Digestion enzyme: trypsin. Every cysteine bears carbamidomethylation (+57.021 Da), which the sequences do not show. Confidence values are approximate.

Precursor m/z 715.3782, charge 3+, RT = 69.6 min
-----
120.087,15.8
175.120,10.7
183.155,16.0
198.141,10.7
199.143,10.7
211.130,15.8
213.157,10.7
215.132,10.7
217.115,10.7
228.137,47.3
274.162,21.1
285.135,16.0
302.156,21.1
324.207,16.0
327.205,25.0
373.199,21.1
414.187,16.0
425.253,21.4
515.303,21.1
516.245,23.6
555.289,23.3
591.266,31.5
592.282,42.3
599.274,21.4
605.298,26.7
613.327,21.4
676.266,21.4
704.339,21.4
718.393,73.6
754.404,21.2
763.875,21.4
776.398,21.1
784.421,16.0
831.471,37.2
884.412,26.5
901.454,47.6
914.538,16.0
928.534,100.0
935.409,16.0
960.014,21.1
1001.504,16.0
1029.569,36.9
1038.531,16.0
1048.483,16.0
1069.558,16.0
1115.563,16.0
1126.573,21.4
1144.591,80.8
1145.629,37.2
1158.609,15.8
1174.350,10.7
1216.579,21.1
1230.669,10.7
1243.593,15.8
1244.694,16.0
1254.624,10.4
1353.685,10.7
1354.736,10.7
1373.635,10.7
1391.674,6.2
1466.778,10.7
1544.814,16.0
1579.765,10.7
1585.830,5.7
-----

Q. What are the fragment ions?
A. 605.298: y_5, 718.393: y_6 +L, 831.471: y_7 +I, 928.534: y_8 +P, 1029.569: y_9 +T, 515.303: y_9 2+, 1144.591: y_10 +D, 1544.814: y_14, 228.137: b_2 +LN, 327.205: b_3 +V, 754.404: b_7, 901.454: b_8 +F, 1115.563: b_10 +VD, 1216.579: b_11 +T, 1126.573: y_10-H2O, 613.327: y_11-H2O 2+, 763.875: y_14-H2O 2+, 884.412: b_8-NH3, 213.157: int(VI), 516.245: int(PGFVD)

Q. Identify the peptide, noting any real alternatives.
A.
1) LNVICPGFVDTPILESIEK: confident

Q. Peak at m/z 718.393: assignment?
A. The peak at m/z 718.393 is the ion y_6, which here means the last 6 residues (LESIEK), charge 1+.

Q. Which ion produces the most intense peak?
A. m/z 928.534 is due to y_8, that is, the last 8 residues (PILESIEK), charge 1+.

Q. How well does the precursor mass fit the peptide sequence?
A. The computed m/z is 715.3818; the error is therefore -5.0 ppm.

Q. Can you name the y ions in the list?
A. y5, y6, y7, y8, y9, y10 and y14.